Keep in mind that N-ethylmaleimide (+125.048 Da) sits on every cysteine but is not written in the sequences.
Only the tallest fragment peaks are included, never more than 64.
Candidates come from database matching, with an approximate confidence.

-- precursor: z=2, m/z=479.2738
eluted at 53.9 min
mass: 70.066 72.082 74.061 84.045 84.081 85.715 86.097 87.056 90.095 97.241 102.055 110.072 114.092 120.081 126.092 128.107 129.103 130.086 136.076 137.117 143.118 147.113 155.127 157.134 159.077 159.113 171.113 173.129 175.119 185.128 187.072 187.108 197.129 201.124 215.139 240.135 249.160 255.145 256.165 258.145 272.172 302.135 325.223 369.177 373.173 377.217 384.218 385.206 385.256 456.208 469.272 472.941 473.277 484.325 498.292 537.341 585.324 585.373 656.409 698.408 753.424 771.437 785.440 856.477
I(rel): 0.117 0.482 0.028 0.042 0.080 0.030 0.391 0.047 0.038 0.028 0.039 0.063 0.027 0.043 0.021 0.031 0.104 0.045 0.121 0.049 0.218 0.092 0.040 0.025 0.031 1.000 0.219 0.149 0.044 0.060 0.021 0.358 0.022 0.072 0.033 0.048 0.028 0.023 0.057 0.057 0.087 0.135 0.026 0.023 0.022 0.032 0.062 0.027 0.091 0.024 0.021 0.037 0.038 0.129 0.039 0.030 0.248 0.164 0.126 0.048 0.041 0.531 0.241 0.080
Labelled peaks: 175.119 is y1 +R, 272.172 is y2 +P, 385.256 is y3 +L, 484.325 is y4 +V, 585.373 is y5 +T, 656.409 is y6 +A, 771.437 is y7 +N(deam), 187.108 is b2 +SV, 302.135 is b3 +N(deam), 373.173 is b4 +A, 255.145 is y2-NH3, 753.424 is y7-H2O, 377.217 is y7-H2O 2+, 456.208 is b5-H2O, 159.113 is a2, 159.077 is N(deam)A-CO internal, 173.129 is TV-CO internal, 187.072 is N(deam)A internal, 201.124 is TV internal, 70.066 is immonium P, 72.082 is immonium V, 74.061 is immonium T, 86.097 is immonium L/I
Proposed sequence: SVN(deam)ATVLPR
Assignment confidence: 99%
Chemical formula: C41H72N12O14; Calculated mass: 956.5291 Da; Precursor mass error: +4.1 ppm; Intensity explained: 61%; Bond coverage: 7 of 8; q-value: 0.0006; Protein match: T-complex protein 1 subunit theta (CCT8, Q7K3J0); Protein positions: 327-335

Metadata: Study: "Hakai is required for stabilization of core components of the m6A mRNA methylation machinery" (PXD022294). Organism(s): Drosophila melanogaster. Sample details: strain: S2R+; material: cells; silac mix: Hakai knockdown (heavy) vs lacZ control knockdown (light), forward. The digest was prepared with trypsin. The fragmentation method was HCD, and the measurements were made on Q Exactive Plus.